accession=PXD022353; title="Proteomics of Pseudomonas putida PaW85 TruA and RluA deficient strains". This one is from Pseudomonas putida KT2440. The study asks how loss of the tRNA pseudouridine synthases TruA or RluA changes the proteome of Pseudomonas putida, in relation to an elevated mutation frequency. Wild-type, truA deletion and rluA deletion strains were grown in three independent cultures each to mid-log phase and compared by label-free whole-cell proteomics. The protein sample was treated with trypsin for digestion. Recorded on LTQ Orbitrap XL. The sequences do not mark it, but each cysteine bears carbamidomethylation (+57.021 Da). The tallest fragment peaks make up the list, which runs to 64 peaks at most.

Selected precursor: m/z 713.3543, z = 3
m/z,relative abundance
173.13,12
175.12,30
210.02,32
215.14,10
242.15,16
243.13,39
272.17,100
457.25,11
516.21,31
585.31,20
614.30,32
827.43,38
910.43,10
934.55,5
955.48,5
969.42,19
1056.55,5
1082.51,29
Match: VIHCMAEQLTQLEQGQPR, 90%
Mods: only the fixed ones | Mass error: +0.1 ppm | Matched intensity: 72% | Protein match: Cell division protein ZapE (PP_2352, Q88KD8) | Residues: 67-84 | Protein's organism: Pseudomonas putida
Fragment annotation:
272.17 → y2
243.13 → LE internal
827.43 → y7
175.12 → y1
1082.51 → b9
585.31 → y5
969.42 → b8
242.15 → QL internal
457.25 → y4
215.14 → LT internal
955.48 → y8
1056.55 → y9